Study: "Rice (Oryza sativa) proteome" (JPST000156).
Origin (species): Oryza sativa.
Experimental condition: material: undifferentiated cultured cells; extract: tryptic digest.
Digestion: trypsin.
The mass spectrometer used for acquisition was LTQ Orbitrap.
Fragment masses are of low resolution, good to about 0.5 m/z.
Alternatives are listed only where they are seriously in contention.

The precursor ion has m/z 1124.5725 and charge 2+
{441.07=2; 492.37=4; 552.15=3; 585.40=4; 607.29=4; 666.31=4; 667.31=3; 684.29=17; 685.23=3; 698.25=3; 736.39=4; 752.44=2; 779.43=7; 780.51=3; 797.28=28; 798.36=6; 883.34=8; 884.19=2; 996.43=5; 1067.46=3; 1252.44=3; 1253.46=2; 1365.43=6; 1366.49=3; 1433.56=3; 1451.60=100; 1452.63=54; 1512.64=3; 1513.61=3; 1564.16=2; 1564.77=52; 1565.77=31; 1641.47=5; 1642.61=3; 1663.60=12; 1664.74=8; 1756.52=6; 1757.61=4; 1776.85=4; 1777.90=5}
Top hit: DQDLLVLPTDAALFEDPTFK
How sure: high
Modified residues: none
Molecular formula: C103H158N22O34
Calculated monoisotopic mass: 2247.1311 Da
Matched intensity: 88%
Bond coverage: 10 of 19
Protein: Probable L-ascorbate peroxidase 7, chloroplastic (APX7, Q7XJ02)
Location: 299-318
Measured neutral mass: 2247.130 Da
Order not fixed by the main ion series: D1-L4, P8-A11, P17-K20
Identified fragments: y4 (492.37); b5 (585.40); y5 (607.29); b6-H2O (666.31); b6 (684.29); b6+i (685.23); y6 (736.39); b7-H2O (779.43); b7 (797.28); b7+i (798.36); y7 (883.34); y7+i (884.19); y8 (996.43); y9 (1067.46); b12 (1252.44); y13-H2O (1433.56); y13 (1451.60); y13+i (1452.63); b14 (1512.64); b14+i (1513.61); y14 (1564.77); y14+i (1565.77); y15 (1663.60); y15+i (1664.74); y16 (1776.85); y16+i (1777.90)